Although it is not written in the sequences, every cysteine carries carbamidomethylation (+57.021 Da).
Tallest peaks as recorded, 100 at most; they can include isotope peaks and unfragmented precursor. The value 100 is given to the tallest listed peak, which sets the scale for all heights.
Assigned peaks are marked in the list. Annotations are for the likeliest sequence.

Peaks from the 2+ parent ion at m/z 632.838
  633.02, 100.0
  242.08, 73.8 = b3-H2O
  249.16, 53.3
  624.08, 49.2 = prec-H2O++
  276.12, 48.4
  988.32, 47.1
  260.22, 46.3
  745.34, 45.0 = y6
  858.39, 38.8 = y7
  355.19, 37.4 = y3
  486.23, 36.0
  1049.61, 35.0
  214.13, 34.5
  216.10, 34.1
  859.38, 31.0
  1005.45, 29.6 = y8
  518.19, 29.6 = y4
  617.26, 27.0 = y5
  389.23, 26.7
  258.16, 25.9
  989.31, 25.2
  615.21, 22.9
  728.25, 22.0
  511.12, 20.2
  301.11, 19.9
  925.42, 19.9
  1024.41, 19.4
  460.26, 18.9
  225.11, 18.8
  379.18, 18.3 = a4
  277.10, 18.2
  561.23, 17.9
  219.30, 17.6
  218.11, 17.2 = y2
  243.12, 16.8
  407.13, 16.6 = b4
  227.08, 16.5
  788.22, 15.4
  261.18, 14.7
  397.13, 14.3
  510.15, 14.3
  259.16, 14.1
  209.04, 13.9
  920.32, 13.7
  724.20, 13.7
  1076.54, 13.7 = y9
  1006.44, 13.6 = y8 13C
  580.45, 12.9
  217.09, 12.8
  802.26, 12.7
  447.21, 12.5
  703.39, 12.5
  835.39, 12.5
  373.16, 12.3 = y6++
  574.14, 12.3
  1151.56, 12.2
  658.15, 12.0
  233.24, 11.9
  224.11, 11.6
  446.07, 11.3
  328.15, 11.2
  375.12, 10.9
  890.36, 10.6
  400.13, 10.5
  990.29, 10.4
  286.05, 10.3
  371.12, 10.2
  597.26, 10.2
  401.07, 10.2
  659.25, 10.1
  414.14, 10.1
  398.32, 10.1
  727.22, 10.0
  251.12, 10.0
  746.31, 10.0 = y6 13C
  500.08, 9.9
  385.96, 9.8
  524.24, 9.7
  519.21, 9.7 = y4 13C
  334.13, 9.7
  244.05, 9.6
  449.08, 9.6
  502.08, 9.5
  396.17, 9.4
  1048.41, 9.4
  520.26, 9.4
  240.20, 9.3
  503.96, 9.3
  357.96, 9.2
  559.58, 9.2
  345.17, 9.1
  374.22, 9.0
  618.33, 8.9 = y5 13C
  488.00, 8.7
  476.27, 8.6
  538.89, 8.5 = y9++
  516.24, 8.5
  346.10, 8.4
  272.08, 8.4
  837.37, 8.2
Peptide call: STAFIQVYHAK (confidence 99%)
Calculated monoisotopic mass: 1263.6612 Da; Bond coverage: 8 of 10; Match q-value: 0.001; Precursor neutral mass: 1263.661 Da

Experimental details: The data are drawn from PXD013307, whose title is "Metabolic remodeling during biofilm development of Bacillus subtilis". Sample source (organism): Bacillus subtilis subsp. subtilis NCIB 3610 = ATCC 6051 = DSM 10. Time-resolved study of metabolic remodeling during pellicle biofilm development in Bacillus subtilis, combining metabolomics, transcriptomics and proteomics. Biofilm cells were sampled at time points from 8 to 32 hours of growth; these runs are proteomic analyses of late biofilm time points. Sample conditions: strain: NCIB 3610; material: pellicle biofilm cells; time: 28 h. The protein sample was treated with trypsin for digestion. Fragmentation was carried out by HCD. Low-resolution MS/MS; allow 0.5 m/z on fragment masses.